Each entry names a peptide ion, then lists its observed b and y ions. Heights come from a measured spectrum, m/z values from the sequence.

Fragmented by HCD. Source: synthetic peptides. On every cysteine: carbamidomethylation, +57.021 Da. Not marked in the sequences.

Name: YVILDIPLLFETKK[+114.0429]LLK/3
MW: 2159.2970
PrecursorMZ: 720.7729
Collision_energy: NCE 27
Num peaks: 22
147.113 30 y1
260.197 30 y2
263.139 609 b2
373.281 20 y3
376.223 150 b3
489.307 10 b4
604.334 20 b5
617.382 30 y9++
717.418 10 b6
722.450 699 y11++
743.514 10 y5
778.992 200 y12++
836.506 539 y13++
844.561 30 y6
893.048 699 y14++
949.590 999 y15++
973.604 50 y7
999.124 60 y16++
1120.672 110 y8
1233.757 40 y9
1346.841 20 y10
1443.893 190 y11

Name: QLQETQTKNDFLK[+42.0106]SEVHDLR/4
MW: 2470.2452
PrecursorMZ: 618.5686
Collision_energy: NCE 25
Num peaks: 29
242.150 160 b2
288.203 430 y2
320.182 30 y5++
403.230 90 y3
428.220 100 y7++
429.235 40 y10+++
505.591 30 y12+++
513.272 250 y8++
540.289 140 y4
548.290 100 y13+++
569.814 290 y9++
581.972 160 y14+++
624.659 180 y15+++
639.357 40 y5
643.349 260 y10++
658.341 859 y16+++
700.862 100 y11++
701.355 999 y17+++
723.865 30 b12++
728.690 40 b18+++
744.041 919 y18+++
757.884 320 y12++
766.385 50 b19+++
768.400 90 y6
781.736 160 y19+++
855.432 210 y7
872.455 100 y14++
1025.537 40 y8
1051.529 40 y17++

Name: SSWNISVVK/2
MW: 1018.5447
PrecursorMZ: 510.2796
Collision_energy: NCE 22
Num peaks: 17
147.113 200 y1
175.071 470 b2
246.181 110 y2
345.250 60 y3
361.151 50 b3
423.248 999 y7++
432.282 380 y4
466.764 200 y8++
475.194 90 b4
545.366 220 y5
588.278 100 b5
659.409 659 y6
675.310 20 b6
774.378 20 b7
845.488 849 y7
873.446 50 b8
932.520 40 y8

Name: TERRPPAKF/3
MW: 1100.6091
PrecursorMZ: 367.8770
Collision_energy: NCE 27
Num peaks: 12
166.086 509 y1
231.098 20 b2
272.154 150 b4++
280.166 30 y5++
294.181 20 y2
369.206 30 b6++
404.725 380 b7++
436.267 70 y7++
462.271 40 y4
468.772 999 b8++
543.300 30 b4
559.324 60 y5

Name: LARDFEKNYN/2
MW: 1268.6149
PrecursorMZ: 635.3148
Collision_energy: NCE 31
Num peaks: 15
133.061 180 y1
185.128 50 b2
296.124 539 y2
341.230 80 b3
410.167 120 y3
430.735 190 b7++
456.257 130 b4
487.756 879 b8++
538.262 170 y4
569.288 929 b9++
578.773 100 y9++
603.325 190 b5
732.367 779 b6
860.462 999 b7
974.505 559 b8

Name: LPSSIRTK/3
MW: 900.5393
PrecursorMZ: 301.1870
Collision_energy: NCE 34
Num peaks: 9
147.113 80 y1
248.160 70 y2
302.692 60 y5++
346.208 90 y6++
394.735 40 y7++
404.262 110 y3
517.346 210 y4
604.378 470 y5
691.410 999 y6

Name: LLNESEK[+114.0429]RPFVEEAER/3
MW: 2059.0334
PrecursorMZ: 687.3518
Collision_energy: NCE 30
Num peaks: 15
175.119 30 y1
227.175 90 b2
341.218 30 b3
375.199 20 y3
504.241 20 y4
566.791 50 y9++
633.284 20 y5
687.860 130 y10++
732.352 10 y6
752.381 70 y11++
795.897 340 y12++
860.418 260 y13++
917.440 999 y14++
973.982 150 y15++
976.473 40 y8

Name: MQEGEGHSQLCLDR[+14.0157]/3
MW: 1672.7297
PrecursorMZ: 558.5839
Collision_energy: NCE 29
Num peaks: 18
189.135 210 y1
260.106 390 b2
289.142 10 y4++
304.162 40 y2
389.149 80 b3
417.246 90 y3
521.759 110 y8++
550.269 220 y9++
577.276 260 y4
614.791 50 y10++
643.301 529 y11++
690.360 210 y5
707.823 999 y12++
771.852 140 y13++
818.419 140 y6
905.451 360 y7
1042.510 20 y8
1099.531 30 y9

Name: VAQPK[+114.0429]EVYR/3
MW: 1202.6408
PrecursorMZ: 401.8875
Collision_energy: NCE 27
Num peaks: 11
171.113 150 b2
175.119 70 y1
299.171 90 b3
338.182 160 y2
396.224 40 b4
404.719 30 y5++
437.251 190 y3
453.246 999 y6++
566.293 340 y4
808.431 70 y5
905.484 290 y6

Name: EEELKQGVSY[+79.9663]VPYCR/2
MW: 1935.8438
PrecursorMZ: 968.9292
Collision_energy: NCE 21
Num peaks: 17
175.119 50 y1
335.150 60 y2
501.219 70 b4
595.266 999 y4
694.334 180 y5
718.823 210 y11++
757.373 210 b6
775.365 350 y12++
839.887 160 y13++
904.408 80 y14++
913.463 220 b8
937.364 160 y6
1024.396 420 y7
1123.464 60 y8
1180.486 360 y9
1308.544 70 y10
1342.593 500 b11

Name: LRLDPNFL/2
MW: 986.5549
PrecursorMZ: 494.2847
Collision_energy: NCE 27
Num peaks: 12
132.102 170 y1
270.192 40 b2
279.170 170 y2
298.182 20 b5++
355.203 60 b6++
383.277 20 b3
428.737 110 b7++
490.266 20 y4
498.303 450 b4
595.356 80 b5
709.399 999 b6
856.468 250 b7

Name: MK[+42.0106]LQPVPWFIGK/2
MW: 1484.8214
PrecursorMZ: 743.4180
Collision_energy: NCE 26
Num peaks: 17
204.134 90 y2
302.153 749 b2
317.218 50 y3
415.237 390 b3
464.287 50 y4
472.274 10 y8++
543.296 200 b4
650.366 20 y5
677.898 30 y11++
739.417 90 b6
747.419 450 y6
846.487 30 y7
943.540 999 y8
1071.599 140 y9
1169.618 20 b9
1184.683 460 y10
1282.702 30 b10